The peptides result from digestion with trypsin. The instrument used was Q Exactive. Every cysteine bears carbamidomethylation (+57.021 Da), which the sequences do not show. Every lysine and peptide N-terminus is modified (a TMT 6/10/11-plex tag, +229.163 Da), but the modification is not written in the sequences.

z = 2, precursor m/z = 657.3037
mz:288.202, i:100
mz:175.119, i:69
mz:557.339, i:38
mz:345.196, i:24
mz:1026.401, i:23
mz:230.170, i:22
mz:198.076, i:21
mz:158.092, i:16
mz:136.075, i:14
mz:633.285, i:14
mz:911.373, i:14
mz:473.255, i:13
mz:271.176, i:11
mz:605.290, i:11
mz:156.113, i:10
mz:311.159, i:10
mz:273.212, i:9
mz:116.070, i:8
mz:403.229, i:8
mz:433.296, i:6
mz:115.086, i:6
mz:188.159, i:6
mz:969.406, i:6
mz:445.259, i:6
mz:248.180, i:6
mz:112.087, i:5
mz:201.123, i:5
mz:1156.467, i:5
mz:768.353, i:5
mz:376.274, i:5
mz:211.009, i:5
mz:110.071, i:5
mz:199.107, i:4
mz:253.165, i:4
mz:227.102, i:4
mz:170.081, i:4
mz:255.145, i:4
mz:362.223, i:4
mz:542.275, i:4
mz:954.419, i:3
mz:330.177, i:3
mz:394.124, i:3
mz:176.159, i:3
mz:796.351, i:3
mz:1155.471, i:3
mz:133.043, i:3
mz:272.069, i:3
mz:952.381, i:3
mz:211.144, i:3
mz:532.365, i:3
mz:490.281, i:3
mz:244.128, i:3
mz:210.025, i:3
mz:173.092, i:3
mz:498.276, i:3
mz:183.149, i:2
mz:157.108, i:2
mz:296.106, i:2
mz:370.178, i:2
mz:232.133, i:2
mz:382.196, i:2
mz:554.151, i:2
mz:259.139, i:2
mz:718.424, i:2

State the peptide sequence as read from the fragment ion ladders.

Precursor at m/z 657.3037 and 2+, hence neutral mass 1312.593 Da.

y series, C-terminal end first, starting from the mass of water plus a proton (19.018):
y1 175.119: +156.101 = R
y2 288.202: +113.083 = L/I
y3 403.229: +115.027 = D
y(n) 969.406: +566.177 = a gap (residues unknown)
Spacing between the final y ion and MH+: 344.19 = D with the terminal +229.16

We read the b series from the N-terminus, starting from a proton (1.007):
b1 345.196: +344.189 = D with the terminal +229.16
b2 473.255: +128.059 = Q
b3 633.285: +160.030 = C(+57.02)
b4 796.351: +163.066 = Y
b5 911.373: +115.022 = D
b6 1026.401: +115.028 = D
Step from the last b ion to MH+ less water: 269.19 = perhaps L/I + R (order unknown)

This spectrum was matched to DQCYDDIR, which has a computed mass of 1312.592 Da. These steps cannot tell L from I.

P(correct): 99%
Labelled peaks: 175.119 is y1+, 288.202 is y2+, 403.229 is y3+, 969.406 is y7+, 345.196 is b1+, 473.255 is b2+, 633.285 is b3+, 796.351 is b4+, 911.373 is b5+, 1026.401 is b6+, 157.108 is y1-H2O+, 158.092 is y1-NH3+, 271.176 is y2-NH3+, 952.381 is y7-NH3+, 445.259 is a2+, 605.290 is a3+, 768.353 is a4+, 394.124 is internal-YDD, 554.151 is internal-CYDD, 112.087 is imm. R-NH3, 133.043 is imm. C(cam), 136.075 is imm. Y, 230.170 is cleaved tag